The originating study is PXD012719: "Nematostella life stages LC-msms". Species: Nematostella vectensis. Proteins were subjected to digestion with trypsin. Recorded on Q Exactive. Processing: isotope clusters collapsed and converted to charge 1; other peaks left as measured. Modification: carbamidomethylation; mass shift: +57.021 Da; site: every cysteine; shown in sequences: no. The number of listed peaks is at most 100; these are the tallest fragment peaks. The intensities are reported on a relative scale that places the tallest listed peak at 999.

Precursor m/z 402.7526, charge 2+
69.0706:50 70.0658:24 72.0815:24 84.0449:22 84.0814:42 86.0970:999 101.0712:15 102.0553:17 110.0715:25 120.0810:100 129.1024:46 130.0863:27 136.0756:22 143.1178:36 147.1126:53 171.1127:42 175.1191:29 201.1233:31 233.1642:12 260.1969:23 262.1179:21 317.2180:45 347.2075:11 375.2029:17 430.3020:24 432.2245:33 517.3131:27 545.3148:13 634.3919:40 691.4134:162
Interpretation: (carb)-AIFVALK
Chance of being right: 0.30
Alternative assignments: none of these, probability 0.70
Precursor neutral mass: 803.491 Da
Peak identities: 72.0815: imm. V; 84.0814: imm. K-NH3; 86.0970: imm. L/I; 120.0810: imm. F; 129.1024: y1-H2O; 130.0863: y1-NH3; 143.1178: int. VA-CO; 147.1126: y1; 171.1127: int. VA; 260.1969: y2; 347.2075: a3; 375.2029: b3; 430.3020: y4